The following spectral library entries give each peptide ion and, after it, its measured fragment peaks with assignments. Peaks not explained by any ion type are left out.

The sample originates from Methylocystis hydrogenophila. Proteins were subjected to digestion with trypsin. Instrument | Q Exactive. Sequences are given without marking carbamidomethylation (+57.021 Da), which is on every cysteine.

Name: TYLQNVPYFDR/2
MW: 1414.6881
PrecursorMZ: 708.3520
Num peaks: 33
101.071 9 imm Q
120.081 13 imm F
136.076 13 imm Y
175.119 21 y1
237.123 71 a2
242.150 17 int. LQ
243.110 4 int. QN
265.118 50 b2
290.145 3 y2
342.177 4 int. QNV
349.169 4 y5^2
356.193 9 int. LQN
360.193 3 b3-H2O
378.204 9 b3
405.214 3 int. YLQ
437.215 3 y3
455.264 4 int. LQNV
506.264 3 b4
510.749 5 y8-H2O^2
600.275 4 y4
603.273 4 b5-NH3
620.302 3 b5
680.304 6 y5-NH3
697.330 100 y5
702.347 3 b6-NH3
719.372 4 b6
796.399 18 y6
893.412 4 y7-NH3
910.442 47 y7
1020.491 3 y8-H2O
1021.476 9 y8-NH3
1038.500 34 y8
1151.585 26 y9
Estimated confidence: 99%

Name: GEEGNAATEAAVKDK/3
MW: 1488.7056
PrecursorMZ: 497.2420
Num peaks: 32
129.102 47 y1-H2O
130.087 10 y1-NH3
147.113 24 y1
159.076 100 a2
169.061 9 b2-H2O
172.072 15 int. GN
186.087 7 int. NA
187.071 78 b2
228.172 6 int. VK
231.097 8 int. TE
243.108 13 int. GNA
244.129 10 y2-H2O
262.139 38 y2
283.103 30 int. EGN-H2O
301.114 10 int. EGN
372.226 6 y3-H2O
373.173 6 int. AATE
390.236 27 y3
431.239 19 y8^2
466.756 20 y9^2
489.304 14 y4
502.276 12 y10^2
559.300 6 y11^2
560.340 18 y5
587.807 20 y12^2
631.376 24 y6
643.325 15 y13-H2O^2
652.330 19 y13^2
760.421 17 y7
861.463 38 y8
932.504 22 y9
1003.551 6 y10
Estimated confidence: 99%

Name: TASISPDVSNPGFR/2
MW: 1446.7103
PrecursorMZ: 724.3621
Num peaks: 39
120.082 2 imm F
145.097 16 a2
173.092 25 b2
173.128 15 int. SI-CO
175.119 6 y1
185.092 3 int. SP
201.123 13 int. SI
213.088 4 int. PD
215.103 2 int. DV
242.114 37 b3-H2O
260.124 27 b3
270.146 4 int. SIS-H2O
284.125 3 int. DVS-H2O
288.156 12 int. SIS
300.119 4 int. SPD
302.134 2 int. DVS
312.156 3 int. PDV
345.214 5 a4
355.198 14 b4-H2O
373.211 3 b4
399.186 3 int. SPDV
432.246 2 a5
442.230 8 b5-H2O
459.235 4 y4-NH3
460.239 7 b5
476.261 14 y4
494.746 21 y9^2
538.262 10 y10^2
590.306 5 y5
629.317 2 y12-H2O^2
677.337 19 y6
715.359 2 parent-H2O^2
776.405 18 y7
891.432 9 y8
988.485 100 y9
1057.511 2 y10-H2O
1075.516 68 y10
1188.603 9 y11
1275.635 8 y12
Estimated confidence: 99%

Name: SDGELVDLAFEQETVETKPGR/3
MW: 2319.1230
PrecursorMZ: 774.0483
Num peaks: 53
175.072 15 a2
175.119 14 y1
187.072 34 int. GE
201.123 13 int. TV
203.066 37 b2
215.139 7 int. EL-CO
229.118 19 int. DL
243.134 9 int. EL
260.088 40 b3
277.118 8 int. FE
300.156 55 int. GEL
302.098 18 int. DGE
328.188 21 int. LVD
329.193 100 y3
361.136 17 a4
371.120 35 b4-H2O
389.130 49 b4
399.226 12 int. GELV
415.182 9 int. DGEL
447.221 7 int. DLAF
457.289 20 y4
474.218 16 a5
484.204 20 b5-H2O
502.214 27 b5
558.337 32 y5
564.291 8 y10-NH3^2
572.802 9 y10^2
573.299 12 y10^2 M+1
583.270 8 b6-H2O
601.284 8 b6
628.316 7 y11-H2O^2
637.324 15 y11^2
687.380 44 y6
710.857 44 y12^2
716.306 8 b7
746.377 48 y13^2
786.448 24 y7
802.917 32 y14^2
851.427 8 y15-H2O^2
851.922 10 y15-NH3^2
860.432 83 y15^2
887.497 39 y8
901.449 9 y16-NH3^2
909.966 69 y16^2
966.508 35 y17^2
1016.538 32 y9
1059.540 11 y19^2
1060.038 17 y19^2 M+1
1127.567 8 y10-NH3
1144.597 41 y10
1273.638 36 y11
1420.708 33 y12
1491.748 16 y13
Estimated confidence: 99%

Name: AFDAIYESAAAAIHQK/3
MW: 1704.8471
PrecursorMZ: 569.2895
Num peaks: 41
120.081 100 imm F
136.076 26 imm Y
147.113 5 y1
157.133 7 int. AI-CO
159.077 4 int. SA
185.129 4 int. AI
187.072 9 int. DA
191.118 79 a2
219.113 20 b2
235.108 3 int. FD-CO
249.160 8 int. IY-CO
257.161 4 y2-H2O
258.145 5 y2-NH3
263.102 12 int. FD
265.119 13 int. YE-CO
275.171 7 y2
277.155 6 int. IY
293.113 15 int. YE
300.155 21 int. DAI
334.139 35 b3
362.136 5 int. YES-H2O
369.718 3 y7^2
377.184 3 a4
380.144 5 int. YES
405.177 10 b4
412.230 27 y3
448.751 6 y9^2
463.218 3 int. DAIY
513.271 3 y10^2
525.318 9 y4
594.804 14 y11^2
596.353 16 y5
651.348 5 y12^2
667.390 21 y6
738.426 25 y7
744.381 5 y14^2
809.464 15 y8
896.494 39 y9
1007.535 3 y10-H2O
1025.536 21 y10
1188.601 22 y11
Estimated confidence: 99%

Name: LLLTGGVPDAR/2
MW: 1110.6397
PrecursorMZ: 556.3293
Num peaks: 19
86.097 100 imm L/I
88.040 3 imm D
175.119 7 y1
185.092 4 int. PD-CO
187.144 7 int. LT-CO
199.180 60 a2
213.087 8 int. PD
215.139 12 int. LT
227.175 65 b2
246.156 34 y2
312.155 6 int. VPD
315.166 3 int. TGGV
340.259 5 b3
434.238 6 y9-H2O^2
458.236 17 y4
614.325 9 y6
671.347 37 y7
772.395 52 y8
885.478 30 y9
Estimated confidence: 90%